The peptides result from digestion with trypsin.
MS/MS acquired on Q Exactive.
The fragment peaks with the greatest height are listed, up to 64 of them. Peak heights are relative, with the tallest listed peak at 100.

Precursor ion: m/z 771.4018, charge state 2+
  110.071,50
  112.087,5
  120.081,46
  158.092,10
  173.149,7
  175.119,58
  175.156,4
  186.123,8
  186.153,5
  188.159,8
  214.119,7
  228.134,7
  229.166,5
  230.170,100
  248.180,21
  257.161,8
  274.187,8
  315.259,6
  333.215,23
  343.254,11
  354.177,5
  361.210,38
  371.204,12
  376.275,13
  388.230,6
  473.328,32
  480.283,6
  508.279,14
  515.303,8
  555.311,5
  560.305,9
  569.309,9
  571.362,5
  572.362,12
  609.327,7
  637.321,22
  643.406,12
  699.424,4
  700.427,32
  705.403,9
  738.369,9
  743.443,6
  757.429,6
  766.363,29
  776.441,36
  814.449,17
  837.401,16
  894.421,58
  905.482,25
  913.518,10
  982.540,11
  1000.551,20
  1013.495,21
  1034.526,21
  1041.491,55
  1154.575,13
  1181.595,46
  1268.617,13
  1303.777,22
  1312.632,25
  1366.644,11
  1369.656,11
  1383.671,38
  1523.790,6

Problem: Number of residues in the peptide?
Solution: Residue count: 11.

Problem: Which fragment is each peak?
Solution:
ion	m/z
y1 +R	175.119
y2 +V	274.187
y3 +N	388.230
y6 +GFI	705.403
y7 +A	776.441
y8 +E	905.482
y9 +E	1034.526
y10 +F	1181.595
b1 +(tmt)-M	361.210
b2 +F	508.279
b3 +E	637.321
b4 +E	766.363
b5 +A	837.401
b6 +G	894.421
b7 +F	1041.491
b8 +I	1154.575
b9 +N	1268.617
y1-NH3	158.092
y2-NH3	257.161
y3-NH3	371.204
a1	333.215
a2	480.283
a3	609.327
a4	738.369
a7	1013.495
internal NV-CO	186.123
internal NV	214.119
internal IN	228.134
Imm-R-NH3	112.087
Imm-F	120.081
cleaved tag	230.170

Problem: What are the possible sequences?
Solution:
1) (tmt)-MFEEAGFINVR (0.99)

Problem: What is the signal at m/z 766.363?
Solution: The peak at m/z 766.363 is the ion b4, which here means the first 4 residues (MFEE), charge 1+.

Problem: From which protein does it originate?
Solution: Demethylmenaquinone methyltransferase (menG, P67061), residues 207 to 217.

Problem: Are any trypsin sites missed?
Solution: Zero.

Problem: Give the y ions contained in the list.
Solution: y1, y2, y3, y6, y7, y8, y9 and y10.